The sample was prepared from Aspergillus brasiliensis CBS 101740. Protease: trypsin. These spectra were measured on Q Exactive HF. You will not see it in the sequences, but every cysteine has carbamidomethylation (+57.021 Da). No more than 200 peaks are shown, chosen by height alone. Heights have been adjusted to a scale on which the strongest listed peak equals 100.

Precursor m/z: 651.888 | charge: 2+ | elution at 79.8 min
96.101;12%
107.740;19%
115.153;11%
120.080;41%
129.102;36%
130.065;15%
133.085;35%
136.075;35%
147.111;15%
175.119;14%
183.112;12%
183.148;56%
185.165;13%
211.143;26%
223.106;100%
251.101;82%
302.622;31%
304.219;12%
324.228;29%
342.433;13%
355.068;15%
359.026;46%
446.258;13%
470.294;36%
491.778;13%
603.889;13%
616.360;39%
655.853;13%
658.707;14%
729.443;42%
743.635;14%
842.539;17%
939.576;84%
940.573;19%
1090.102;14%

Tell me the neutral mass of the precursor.
Subtract 1.00728 from the m/z and multiply the result by 2: 1301.761 Da.

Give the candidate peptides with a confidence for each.
SYLPIILGGLEK, probability 99%

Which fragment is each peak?
147.11 [y1] | 446.26 [y4] | 616.36 [y6] | 729.44 [y7] | 842.54 [y8] | 939.58 [y9] | 470.29 [y9^2] | 251.10 [b2] | 129.10 [y1-H2O] | 223.11 [a2] | 183.15 [int(LP-CO)] | 211.14 [int(LP)] | 324.23 [int(LPI)] | 136.08 [Imm-Y] | 940.57 [y9 iso1]